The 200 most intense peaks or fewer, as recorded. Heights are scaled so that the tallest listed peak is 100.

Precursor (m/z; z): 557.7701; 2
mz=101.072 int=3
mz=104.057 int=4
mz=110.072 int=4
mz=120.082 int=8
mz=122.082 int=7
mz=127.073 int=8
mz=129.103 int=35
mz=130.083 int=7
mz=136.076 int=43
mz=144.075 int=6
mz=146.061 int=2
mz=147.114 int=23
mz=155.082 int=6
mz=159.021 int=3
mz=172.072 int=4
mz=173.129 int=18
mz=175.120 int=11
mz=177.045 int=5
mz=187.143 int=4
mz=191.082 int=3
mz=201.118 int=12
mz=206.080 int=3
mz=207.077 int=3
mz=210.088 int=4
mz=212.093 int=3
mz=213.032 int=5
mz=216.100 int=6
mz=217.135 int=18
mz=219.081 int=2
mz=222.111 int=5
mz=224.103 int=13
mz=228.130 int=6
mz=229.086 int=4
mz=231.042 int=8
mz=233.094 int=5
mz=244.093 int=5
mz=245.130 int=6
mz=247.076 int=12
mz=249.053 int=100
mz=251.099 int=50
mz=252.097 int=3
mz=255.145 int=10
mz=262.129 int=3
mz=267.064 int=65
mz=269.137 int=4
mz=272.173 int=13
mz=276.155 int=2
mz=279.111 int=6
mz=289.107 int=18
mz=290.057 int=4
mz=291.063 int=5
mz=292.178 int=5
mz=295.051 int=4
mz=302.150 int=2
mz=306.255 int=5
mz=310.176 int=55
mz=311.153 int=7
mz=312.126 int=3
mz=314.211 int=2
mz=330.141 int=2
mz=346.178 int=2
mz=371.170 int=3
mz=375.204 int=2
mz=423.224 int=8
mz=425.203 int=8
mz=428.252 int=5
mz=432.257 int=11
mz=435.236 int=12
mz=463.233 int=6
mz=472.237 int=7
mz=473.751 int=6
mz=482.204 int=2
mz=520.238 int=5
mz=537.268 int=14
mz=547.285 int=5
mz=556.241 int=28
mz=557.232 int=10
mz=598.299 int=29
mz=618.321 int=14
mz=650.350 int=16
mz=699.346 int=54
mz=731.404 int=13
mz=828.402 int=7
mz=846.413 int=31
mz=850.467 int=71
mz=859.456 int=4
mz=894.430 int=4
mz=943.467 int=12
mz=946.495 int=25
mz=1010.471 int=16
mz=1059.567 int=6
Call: NGPFTYYPR (0.99)
Modifications: none
Elemental formula: C53H71N13O14
Monoisotopic mass: 1113.5243 Da
Precursor error: +1.2 ppm
Matched intensity: 23%
Bond coverage: 7 of 8
Measured neutral mass: 1113.526 Da
Order not shown by the fragments: N1-G2
Ions assigned: 120.08 imm. F, 136.08 imm. Y, 144.08 a2, 172.07 b2, 175.12 y1, 252.10 b3-NH3, 255.15 y2-NH3, 272.17 y2, 302.15 internal GPF, 346.18 internal PFT, 435.24 y3, 463.23 y7-H2O^2+, 472.24 y7^2+, 598.30 y4, 699.35 y5, 828.40 y6-H2O, 846.41 y6, 943.47 y7
Probably co-isolated: DYNNTLSQLADKER, 3+, precursor 556.27. Ions: 432.26 y3, 547.29 y4, 618.32 y5, 731.40 y6, 946.50 y8

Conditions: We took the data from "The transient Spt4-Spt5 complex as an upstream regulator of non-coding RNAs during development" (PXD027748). The origin of the sample is Paramecium tetraurelia. The digesting enzyme was trypsin. Instrument: Q Exactive.